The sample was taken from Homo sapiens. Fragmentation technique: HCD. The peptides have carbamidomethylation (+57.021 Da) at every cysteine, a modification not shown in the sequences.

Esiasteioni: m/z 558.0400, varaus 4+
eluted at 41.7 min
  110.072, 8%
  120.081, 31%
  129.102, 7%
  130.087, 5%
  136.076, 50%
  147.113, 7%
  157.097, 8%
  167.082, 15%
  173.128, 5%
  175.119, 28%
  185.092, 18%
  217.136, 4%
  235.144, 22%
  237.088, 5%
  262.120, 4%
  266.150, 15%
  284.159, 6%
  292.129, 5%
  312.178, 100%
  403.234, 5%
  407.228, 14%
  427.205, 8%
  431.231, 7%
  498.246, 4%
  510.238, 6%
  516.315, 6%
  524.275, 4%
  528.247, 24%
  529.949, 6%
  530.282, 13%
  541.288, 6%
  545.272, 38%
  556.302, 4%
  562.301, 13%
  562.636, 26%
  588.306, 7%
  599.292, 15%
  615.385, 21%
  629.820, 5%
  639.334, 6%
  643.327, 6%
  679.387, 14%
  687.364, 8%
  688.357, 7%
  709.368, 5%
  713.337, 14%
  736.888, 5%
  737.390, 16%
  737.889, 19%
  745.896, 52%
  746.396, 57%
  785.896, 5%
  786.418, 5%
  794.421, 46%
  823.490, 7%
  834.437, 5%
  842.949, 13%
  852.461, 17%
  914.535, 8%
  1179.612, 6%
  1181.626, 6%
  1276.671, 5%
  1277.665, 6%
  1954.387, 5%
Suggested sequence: PSVFNPPPSRPLQVNTADHR, probability 90%
Modifications: none | Mass error: -6.3 ppm | Share of listed intensity explained: 64% | Protein match: FAS-associated factor 2 (FAF2, Q96CS3) | Location: 58-77 | Organism: Homo sapiens
Fragment ions:
m/z 110.072: imm(H)
m/z 120.081: imm(F)
m/z 157.097: a2
m/z 167.082: b2-H2O
m/z 175.119: y1
m/z 185.092: b2
m/z 262.120: int(FN)
m/z 266.150: b3-H2O
m/z 284.159: b3
m/z 312.178: y2
m/z 403.234: a4
m/z 427.205: y3
m/z 431.231: b4
m/z 498.246: y4
m/z 528.247: b5-NH3
m/z 529.949: y14+++
m/z 545.272: b5
m/z 562.301: y15+++
m/z 562.636: y15+++ M+1
m/z 599.292: y5
m/z 679.387: int(PSRPLQ)
m/z 713.337: y6
m/z 736.888: y13-H2O++
m/z 745.896: y13++
m/z 746.396: y13++ M+1
m/z 794.421: y14++
m/z 834.437: y15-NH3++
m/z 842.949: y15++